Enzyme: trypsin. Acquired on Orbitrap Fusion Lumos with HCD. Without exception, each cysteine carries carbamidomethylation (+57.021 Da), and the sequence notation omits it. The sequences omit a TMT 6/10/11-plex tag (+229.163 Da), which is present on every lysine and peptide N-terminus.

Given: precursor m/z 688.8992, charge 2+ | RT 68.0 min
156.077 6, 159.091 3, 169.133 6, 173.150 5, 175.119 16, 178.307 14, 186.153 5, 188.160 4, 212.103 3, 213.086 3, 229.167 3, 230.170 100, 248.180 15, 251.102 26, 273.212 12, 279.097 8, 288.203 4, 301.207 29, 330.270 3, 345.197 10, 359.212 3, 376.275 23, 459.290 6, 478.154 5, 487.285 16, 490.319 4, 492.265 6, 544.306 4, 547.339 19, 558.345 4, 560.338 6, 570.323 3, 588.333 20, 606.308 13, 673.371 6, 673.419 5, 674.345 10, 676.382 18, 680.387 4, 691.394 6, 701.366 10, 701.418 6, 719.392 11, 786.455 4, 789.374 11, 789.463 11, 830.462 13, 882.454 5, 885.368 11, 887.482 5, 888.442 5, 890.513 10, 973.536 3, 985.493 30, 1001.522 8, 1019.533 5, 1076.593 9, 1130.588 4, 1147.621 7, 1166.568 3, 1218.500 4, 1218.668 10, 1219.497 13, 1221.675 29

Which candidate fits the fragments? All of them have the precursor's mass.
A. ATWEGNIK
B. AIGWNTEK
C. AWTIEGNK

Option C, AWTIEGNK. Matched b and y ions: 7 for A, 4 for B and 14 for C.

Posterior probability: 0.99
Marked peaks: 230.17 intact tag, 301.21 b(1), 376.28 y(1), 588.33 b(3), 547.34 y(3), 676.38 y(4), 487.29 b(2), 830.46 b(5), 273.21 a(1), 789.46 y(5), 890.51 y(6), 1076.59 y(7), 1001.52 b(7), 459.29 a(2), 701.42 b(4), 560.34 a(3), 673.42 a(4), 887.48 b(6), 490.32 y(2), 680.39 parent-NH3++, 159.09 Imm-W, 570.32 b(3)-H2O